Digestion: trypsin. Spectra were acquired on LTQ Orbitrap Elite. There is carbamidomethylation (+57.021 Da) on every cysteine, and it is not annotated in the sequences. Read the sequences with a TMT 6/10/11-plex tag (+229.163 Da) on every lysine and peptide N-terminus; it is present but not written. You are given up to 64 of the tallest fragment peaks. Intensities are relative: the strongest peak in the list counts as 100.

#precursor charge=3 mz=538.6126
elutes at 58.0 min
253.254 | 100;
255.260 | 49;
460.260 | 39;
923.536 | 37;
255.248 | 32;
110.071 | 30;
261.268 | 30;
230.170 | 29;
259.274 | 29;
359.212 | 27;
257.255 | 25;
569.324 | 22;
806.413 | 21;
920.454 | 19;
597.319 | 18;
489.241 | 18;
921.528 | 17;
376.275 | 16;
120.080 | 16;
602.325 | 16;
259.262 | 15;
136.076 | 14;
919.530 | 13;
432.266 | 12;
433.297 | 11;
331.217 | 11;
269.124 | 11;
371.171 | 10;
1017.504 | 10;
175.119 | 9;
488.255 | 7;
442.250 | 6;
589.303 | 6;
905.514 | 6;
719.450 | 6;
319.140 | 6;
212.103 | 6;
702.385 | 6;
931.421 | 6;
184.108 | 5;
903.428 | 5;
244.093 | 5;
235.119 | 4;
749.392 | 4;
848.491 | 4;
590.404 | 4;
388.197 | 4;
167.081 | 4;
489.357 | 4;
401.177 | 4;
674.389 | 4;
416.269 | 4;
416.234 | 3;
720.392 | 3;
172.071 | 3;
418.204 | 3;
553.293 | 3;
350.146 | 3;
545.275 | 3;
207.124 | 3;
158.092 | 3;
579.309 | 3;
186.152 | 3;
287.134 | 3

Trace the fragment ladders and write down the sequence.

With m/z 538.6126 and charge 3+, the precursor has a neutral mass of 1612.816 Da.

y series | from C-terminus | start H2O + H+ (19.018):
y1 175.119: +156.101 = R
y3 418.204: +243.085 = a gap that could be D + Q, or E + N, or G + W
y4 489.241: +71.037 = A
y5 602.325: +113.084 = L/I
y6 749.392: +147.067 = F
y7 806.413: +57.021 = G
y8 920.454: +114.041 = N
y9 1017.504: +97.050 = P
From the last y ion up to MH+: 596.32 = residues left unassigned

b ladder (N-terminus first), start = proton (1.007):
b1 359.212: +358.205 = E with the terminal +229.16
b2 460.260: +101.048 = T
b3 597.319: +137.059 = H

What the steps support is ETHPNGFLA{243.085}R; they leave the rest open. Each L may be isoleucine.

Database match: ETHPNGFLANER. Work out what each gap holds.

243.085 Da is NE, whose residues add up to 243.086.
The peptide's calculated mass is 1612.816 Da.

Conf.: 0.99
Fragment annotation: 110.07 -> H immonium, 120.08 -> F immonium, 158.09 -> y1-NH3, 175.12 -> y1, 230.17 -> whole tag, 269.12 -> internal-PNG, 287.13 -> y2-NH3, 319.14 -> internal-NGF, 331.22 -> a1, 359.21 -> b1, 401.18 -> y3-NH3, 418.20 -> y3, 432.27 -> a2, 442.25 -> b2-H2O, 460.26 -> b2, 489.24 -> y4, 569.32 -> a3, 579.31 -> b3-H2O, 597.32 -> b3, 602.33 -> y5, 749.39 -> y6, 806.41 -> y7, 903.43 -> y8-NH3, 920.45 -> y8, 1017.50 -> y9